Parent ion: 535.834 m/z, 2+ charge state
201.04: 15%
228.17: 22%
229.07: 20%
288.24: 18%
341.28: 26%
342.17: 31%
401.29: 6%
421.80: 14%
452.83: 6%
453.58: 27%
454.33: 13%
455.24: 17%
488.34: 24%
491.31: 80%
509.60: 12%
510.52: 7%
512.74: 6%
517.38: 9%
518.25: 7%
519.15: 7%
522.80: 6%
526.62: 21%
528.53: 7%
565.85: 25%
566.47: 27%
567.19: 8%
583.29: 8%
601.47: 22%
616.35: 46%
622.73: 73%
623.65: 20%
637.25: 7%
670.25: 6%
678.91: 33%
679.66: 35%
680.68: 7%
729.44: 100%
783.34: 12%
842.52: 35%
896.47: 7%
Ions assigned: y6 729.44, y5 616.35, y7 842.52, b3 342.17, y4 488.34, p-H2O++ 526.62, b2 229.07, y2 288.24, b4 455.24, a2 201.04, y7++ 421.80, b7 783.34, b5 583.29, b8 896.47, y3 401.29, b6 670.25
Assignment: DLIIQSLLR (0.99)
Mods: none
Theoretical neutral mass: 1069.6495 Da
Share of listed intensity explained: 43%
Bond coverage: 7 of 8
Source protein: V-type proton ATPase subunit E1 (KIW84_025396, A0A9D5B8X4)
Protein's organism: Pisum sativum
Order not fixed by the main ion series: D1-L2

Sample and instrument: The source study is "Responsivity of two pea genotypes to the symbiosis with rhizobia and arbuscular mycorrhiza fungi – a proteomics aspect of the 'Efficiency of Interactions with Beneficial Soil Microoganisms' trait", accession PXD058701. Sample organism: Lathyrus oleraceus. Conditions of this sample: strain: k-3358 (low responsive); material: root; treatment: non-inoculated control; time: 4 weeks growth; medium: non-sterile soil. The digesting enzyme was trypsin. Data were collected with CID fragmentation on LTQ Orbitrap. The fragment scans are low resolution (about ±0.5 m/z).